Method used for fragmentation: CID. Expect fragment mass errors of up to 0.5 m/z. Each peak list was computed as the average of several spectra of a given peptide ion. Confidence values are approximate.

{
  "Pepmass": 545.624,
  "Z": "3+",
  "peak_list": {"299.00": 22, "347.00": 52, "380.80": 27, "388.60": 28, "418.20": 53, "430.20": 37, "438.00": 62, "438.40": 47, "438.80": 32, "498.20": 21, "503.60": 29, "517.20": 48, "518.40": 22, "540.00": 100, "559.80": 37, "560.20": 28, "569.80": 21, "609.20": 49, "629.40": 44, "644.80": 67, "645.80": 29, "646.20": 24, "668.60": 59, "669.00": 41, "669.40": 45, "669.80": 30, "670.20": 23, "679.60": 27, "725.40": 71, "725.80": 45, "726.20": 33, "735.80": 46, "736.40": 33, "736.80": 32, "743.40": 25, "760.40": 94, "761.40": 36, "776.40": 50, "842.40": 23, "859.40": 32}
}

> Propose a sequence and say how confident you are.
- NALAQMFVNEVASIK [firm, 99%]

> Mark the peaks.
[(299.00, "b3"), (347.00, "y3"), (380.80, "y7++"), (388.60, "b7++"), (418.20, "y4"), (430.20, "y8++"), (438.40, "b8++"), (498.20, "b5"), (503.60, "y9++"), (517.20, "y5"), (559.80, "b10++"), (569.80, "y10++"), (609.20, "b11++"), (644.80, "b12++"), (646.20, "y6"), (668.60, "y12++"), (725.40, "y13++"), (743.40, "y7-NH3"), (760.40, "y7"), (761.40, "y7 iso1"), (776.40, "b7"), (842.40, "y8-NH3"), (859.40, "y8")]

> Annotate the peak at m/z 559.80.
The peak at m/z 559.80 comes from b10++, that is, the first 10 residues (NALAQMFVNE), charge 2+.